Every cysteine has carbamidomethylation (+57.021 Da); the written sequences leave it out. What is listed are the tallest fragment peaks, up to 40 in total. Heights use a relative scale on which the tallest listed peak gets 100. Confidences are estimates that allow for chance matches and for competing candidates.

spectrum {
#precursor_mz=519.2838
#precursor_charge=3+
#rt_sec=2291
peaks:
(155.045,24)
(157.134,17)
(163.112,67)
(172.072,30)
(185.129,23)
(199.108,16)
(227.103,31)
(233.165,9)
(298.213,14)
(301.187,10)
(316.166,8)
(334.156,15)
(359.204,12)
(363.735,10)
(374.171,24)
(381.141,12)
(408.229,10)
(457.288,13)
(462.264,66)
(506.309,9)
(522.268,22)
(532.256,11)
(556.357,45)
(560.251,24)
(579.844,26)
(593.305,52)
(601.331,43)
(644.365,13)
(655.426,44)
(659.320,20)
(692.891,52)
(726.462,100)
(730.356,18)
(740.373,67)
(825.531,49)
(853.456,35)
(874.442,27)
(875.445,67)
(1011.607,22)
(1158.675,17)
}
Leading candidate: GNPEFWVAVVRPGK [confident]
Theoretical neutral mass: 1554.8307 Da; Precursor error: -0.7 ppm; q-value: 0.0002; Source protein: Large ribosomal subunit protein uL16 (rplP, A0A0D8FXN6); Position in protein: 88-101; Organism: Ferrimicrobium acidiphilum
Assignments:
155.045 b2-NH3
172.072 b2
199.108 internal PE-CO
227.103 internal PE
301.187 y3
334.156 internal FW
363.735 y7(2+)
374.171 internal PEF
381.141 b4-NH3
457.288 y4
462.264 y12(3+)
506.309 y9(2+)
556.357 y5
560.251 internal PEFW
579.844 y10(2+)
644.365 y11(2+)
655.426 y6
659.320 internal PEFWV
692.891 y12(2+)
726.462 y7
730.356 internal PEFWVA
825.531 y8
1011.607 y9
1158.675 y10

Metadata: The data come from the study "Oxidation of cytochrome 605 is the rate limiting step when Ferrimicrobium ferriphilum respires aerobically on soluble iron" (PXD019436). This one is from Ferrimicrobium acidiphilum DSM 19497. Sample details: strain: DSM 19497; material: cells. The protease here was trypsin. Instrument: Orbitrap Fusion (fragmentation by HCD).